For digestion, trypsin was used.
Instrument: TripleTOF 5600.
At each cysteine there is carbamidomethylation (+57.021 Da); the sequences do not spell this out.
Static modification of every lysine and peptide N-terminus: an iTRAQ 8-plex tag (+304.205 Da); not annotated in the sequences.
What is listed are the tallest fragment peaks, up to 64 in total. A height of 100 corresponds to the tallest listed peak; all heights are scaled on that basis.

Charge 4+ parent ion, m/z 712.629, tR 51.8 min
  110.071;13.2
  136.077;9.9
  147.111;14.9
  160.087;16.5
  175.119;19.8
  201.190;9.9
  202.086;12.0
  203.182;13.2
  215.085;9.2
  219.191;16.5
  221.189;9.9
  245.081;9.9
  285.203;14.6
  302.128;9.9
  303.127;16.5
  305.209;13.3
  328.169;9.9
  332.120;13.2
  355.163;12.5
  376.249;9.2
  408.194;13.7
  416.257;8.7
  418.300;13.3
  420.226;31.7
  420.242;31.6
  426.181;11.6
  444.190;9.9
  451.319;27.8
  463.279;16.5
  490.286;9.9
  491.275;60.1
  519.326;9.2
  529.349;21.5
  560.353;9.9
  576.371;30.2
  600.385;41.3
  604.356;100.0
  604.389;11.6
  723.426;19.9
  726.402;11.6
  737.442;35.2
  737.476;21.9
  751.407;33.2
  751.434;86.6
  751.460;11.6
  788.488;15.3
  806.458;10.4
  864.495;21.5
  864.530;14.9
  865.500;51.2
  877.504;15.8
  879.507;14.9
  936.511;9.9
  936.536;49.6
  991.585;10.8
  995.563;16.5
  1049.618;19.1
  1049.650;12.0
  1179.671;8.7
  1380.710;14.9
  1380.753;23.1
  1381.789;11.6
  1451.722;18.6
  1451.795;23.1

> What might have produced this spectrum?
DAIFIMTSNVASDEIAQHALQLR
Probability: 0.99

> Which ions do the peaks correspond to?
- immonium H, 110.071
- y1, 175.119
- y3, 416.257
- b1, 420.242
- a2, 463.279
- b2, 491.275
- y4, 529.349
- a3, 576.371
- y5, 600.385
- b3, 604.356
- y6, 737.442
- b4, 751.434
- b5, 864.530
- y7, 865.500
- y8, 936.536
- b6, 995.563
- y9, 1049.618
- y12, 1380.710

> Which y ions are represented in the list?
y1, y3, y4, y5, y6, y7, y8, y9 and y12.

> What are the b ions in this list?
b1, b2, b3, b4, b5 and b6.

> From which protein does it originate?
Mitochondrial disaggregase (Clpb, Q60649), residues 458 to 480.

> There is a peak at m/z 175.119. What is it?
The m/z 175.119 peak is y1, meaning the last residue (R), charge 1+.